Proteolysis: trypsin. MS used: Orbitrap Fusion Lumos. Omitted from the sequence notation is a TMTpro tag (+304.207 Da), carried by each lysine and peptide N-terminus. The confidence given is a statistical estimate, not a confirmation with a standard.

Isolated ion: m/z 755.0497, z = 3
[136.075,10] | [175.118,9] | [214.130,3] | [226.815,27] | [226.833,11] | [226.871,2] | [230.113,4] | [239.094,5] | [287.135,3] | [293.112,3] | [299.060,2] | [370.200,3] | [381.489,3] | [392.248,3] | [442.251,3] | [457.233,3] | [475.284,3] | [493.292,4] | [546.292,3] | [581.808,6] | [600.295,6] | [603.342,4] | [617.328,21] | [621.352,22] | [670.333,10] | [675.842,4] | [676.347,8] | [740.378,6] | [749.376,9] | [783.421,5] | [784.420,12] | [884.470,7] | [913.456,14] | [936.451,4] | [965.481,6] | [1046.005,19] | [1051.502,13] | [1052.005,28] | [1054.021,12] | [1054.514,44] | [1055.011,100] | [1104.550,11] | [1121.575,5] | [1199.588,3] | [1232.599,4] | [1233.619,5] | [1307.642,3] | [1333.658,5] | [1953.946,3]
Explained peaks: 175.118 is y1 +R; 1121.575 is y10; 675.842 is y12++ +TQ; 740.378 is y13++ +E; 936.451 is y16++ +TQY; 392.248 is b1 +S; 493.292 is b2 +T; 621.352 is b3 +Q; 784.420 is b4 +Y; 913.456 is b5 +E; 1199.588 is b8 +TQG; 442.251 is y4-NH3; 670.333 is y6-NH3; 783.421 is y7-NH3; 884.470 is y8-NH3; 1104.550 is y10-NH3; 1232.599 is y11-NH3; 1333.658 is y12-NH3; 475.284 is b2-H2O; 603.342 is b3-H2O; 749.376 is precursor-NH3+++; 287.135 is internal-TQG; 136.075 is Imm-Y
Candidates, best first: {"STQYETQGYTINNAGRR": 0.99}
Mods: only the fixed ones; Theoretical neutral mass: 2262.1314 Da; Precursor mass error: -1.8 ppm; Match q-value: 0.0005; Precursor neutral mass: 2262.127 Da; Residues the ladder does not order: T6-Q7, Y9-R16